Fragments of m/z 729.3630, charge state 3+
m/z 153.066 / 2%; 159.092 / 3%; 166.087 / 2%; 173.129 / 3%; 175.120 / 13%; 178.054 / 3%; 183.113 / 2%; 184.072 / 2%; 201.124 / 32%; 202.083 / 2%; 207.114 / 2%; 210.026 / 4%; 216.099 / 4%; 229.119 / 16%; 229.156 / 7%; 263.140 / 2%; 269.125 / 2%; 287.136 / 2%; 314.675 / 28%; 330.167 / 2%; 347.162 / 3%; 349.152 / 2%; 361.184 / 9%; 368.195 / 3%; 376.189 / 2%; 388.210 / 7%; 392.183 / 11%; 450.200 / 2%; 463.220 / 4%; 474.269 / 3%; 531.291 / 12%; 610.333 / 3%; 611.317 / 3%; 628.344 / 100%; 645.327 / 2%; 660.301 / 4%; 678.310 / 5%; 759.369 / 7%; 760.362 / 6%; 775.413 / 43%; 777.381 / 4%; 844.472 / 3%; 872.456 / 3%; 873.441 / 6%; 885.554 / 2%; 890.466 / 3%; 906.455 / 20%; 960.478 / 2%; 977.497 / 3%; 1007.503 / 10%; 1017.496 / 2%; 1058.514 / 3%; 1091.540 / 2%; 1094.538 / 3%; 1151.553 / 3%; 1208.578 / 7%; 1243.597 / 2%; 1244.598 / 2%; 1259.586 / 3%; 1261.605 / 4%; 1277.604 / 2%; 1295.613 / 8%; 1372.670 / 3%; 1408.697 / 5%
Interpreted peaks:
175.120	y1
184.072	int(SGG-H2O)
201.124	a2
202.083	int(SGG)
216.099	int(NT)
229.119	b2
269.125	int(ANT-H2O)
287.136	int(ANT)
314.675	y6 2+
349.152	int(YAN)
361.184	y3
388.210	y7 2+
392.183	b3
450.200	int(YANT)
463.220	b4
474.269	y4
531.291	y5
610.333	y6-H2O
611.317	y6-NH3
628.344	y6
660.301	b6-H2O
678.310	b6
759.369	b7-H2O
775.413	y7
777.381	b7
872.456	b8-H2O
873.441	b8-NH3
890.466	b8
906.455	y8
960.478	b9-NH3
977.497	b9
1007.503	y9
1017.496	b10-NH3
1091.540	b11
1094.538	y10
1151.553	y11
1208.578	y12
1261.605	b13-H2O
1277.604	y13-H2O
1295.613	y13
1408.697	y14
Proposed peptides:
1. DLYANTVLSGGSTMFPGIADR selected as M+1, 90%
Formula: C95H149N25O32S
Backbone bonds with an ion: 17 of 20
Neutral mass: 2185.067 Da (M+1 peak)

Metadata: The study compares how the proteome of coral tissue and skeletal matrix of Montipora capitata responds to thermal bleaching. Colonies were split into clonal halves kept at ambient (about 25 °C) or raised (about 30 °C) temperature. The runs deposited here are skeletal matrix samples from non-bleached corals. Sample conditions: organism: Montipora capitata; material: skeletal matrix; treatment: non-bleached. The protein sample was treated with trypsin for digestion. Instrument: Q Exactive, HCD.